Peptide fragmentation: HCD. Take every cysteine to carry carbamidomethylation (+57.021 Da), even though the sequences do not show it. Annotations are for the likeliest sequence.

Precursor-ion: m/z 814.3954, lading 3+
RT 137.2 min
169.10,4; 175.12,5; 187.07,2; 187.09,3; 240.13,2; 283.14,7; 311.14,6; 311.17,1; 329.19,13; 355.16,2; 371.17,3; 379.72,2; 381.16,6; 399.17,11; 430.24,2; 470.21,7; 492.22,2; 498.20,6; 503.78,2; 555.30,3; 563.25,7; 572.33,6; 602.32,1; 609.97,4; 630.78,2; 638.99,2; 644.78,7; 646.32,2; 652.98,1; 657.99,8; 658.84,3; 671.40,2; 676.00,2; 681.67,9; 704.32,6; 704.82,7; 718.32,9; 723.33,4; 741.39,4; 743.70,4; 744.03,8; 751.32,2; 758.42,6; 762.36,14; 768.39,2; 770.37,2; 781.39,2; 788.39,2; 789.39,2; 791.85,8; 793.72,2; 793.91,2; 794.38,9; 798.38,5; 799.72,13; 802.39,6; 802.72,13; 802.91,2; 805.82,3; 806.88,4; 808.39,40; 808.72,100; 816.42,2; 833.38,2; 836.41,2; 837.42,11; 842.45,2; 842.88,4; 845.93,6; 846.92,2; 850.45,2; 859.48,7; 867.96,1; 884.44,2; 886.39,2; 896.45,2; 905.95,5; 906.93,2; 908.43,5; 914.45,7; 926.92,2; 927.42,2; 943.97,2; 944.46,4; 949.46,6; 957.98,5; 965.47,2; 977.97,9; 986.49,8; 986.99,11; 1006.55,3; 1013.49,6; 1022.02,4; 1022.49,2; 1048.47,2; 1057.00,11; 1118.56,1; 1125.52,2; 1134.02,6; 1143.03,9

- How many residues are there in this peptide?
  21 residues.

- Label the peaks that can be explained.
  * 175.12 = y1
* 329.19 = y3
* 572.33 = y5
* 671.40 = y6
* 758.42 = y7
* 379.72 = y7 2+
* 859.48 = y8
* 430.24 = y8 2+
* 1006.55 = y9
* 503.78 = y9 2+
* 658.84 = y11 2+
* 845.93 = y14 2+
* 914.45 = y15 2+
* 957.98 = y16 2+
* 986.49 = y17 2+
* 1022.02 = y18 2+
* 681.67 = y18 3+
* 743.70 = y19 3+
* 399.17 = b3
* 470.21 = b4
* 751.32 = b7
* 563.25 = b10 2+
* 644.78 = b11 2+
* 718.32 = b12 2+
* 791.85 = b13 2+
* 1057.00 = b18 2+
* 1134.02 = b20 2+
* 555.30 = y5-NH3
* 741.39 = y7-NH3
* 842.45 = y8-NH3
* 793.91 = y13-NH3 2+
* 837.42 = y14-NH3 2+
* 905.95 = y15-NH3 2+
* 949.46 = y16-NH3 2+
* 977.97 = y17-NH3 2+
* 1013.49 = y18-NH3 2+
* 381.16 = b3-H2O
* 1048.47 = b18-NH3 2+
* 1125.52 = b20-NH3 2+
* 371.17 = a3
* 723.33 = a7
* 808.39 = precursor-H2O 3+
* 808.72 = precursor-NH3 3+
* 283.14 = int. YF-CO
* 311.14 = int. YF
* 744.03 = y19 3+ iso1
* 986.99 = y17 2+ iso1

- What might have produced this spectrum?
  (pyro)-QTWAGSHSMRYFFTSVSRPGR
Match confidence: secure